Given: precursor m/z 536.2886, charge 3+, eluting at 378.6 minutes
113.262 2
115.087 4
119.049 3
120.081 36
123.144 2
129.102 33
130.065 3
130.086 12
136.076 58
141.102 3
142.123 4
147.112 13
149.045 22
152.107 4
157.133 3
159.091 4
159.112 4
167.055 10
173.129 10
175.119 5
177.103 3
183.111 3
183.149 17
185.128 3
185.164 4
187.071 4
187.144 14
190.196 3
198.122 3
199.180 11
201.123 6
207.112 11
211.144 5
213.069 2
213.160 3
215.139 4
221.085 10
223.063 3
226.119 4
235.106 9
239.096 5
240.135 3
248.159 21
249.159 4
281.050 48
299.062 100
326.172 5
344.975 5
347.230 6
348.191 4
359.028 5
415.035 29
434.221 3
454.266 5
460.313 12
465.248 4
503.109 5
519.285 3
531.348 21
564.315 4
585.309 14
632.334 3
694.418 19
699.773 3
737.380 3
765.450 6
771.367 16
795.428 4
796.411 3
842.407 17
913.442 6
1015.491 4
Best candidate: KPDIMADAAYAIVTK (0.99)
Formula: C72H119N17O22S; Theoretical neutral mass: 1605.8436 Da; Bonds covered: 10 of 14; Protein match: Hydroxysteroid dehydrogenase-like protein 2 (TRIADDRAFT_58889, B3S3Y5); Location: 219-233; Observed mass: 1605.844 Da
Fragment annotation:
129.102 y1-H2O
130.086 y1-NH3
136.076 immonium Y
147.112 y1
248.159 y2
326.172 internal PDI
347.230 y3
348.191 internal YAI
454.266 b4
460.313 y4
531.348 y5
585.309 b5
694.418 y6
765.450 y7
771.367 b7
842.407 b8
913.442 b9

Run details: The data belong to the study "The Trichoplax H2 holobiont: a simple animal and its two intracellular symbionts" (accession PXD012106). This sample is of Trichoplax sp. H2 origin. Metaproteomics of whole Trichoplax H2 animals hosting two intracellular bacterial symbionts. Pooled samples of 10 or 30 individuals were analysed to characterise symbiont physiology. No experimental contrast between conditions is designed. The sample: material: whole animals. Protein digestion was performed with trypsin. Fragmentation was carried out by HCD, with Q Exactive as the instrument.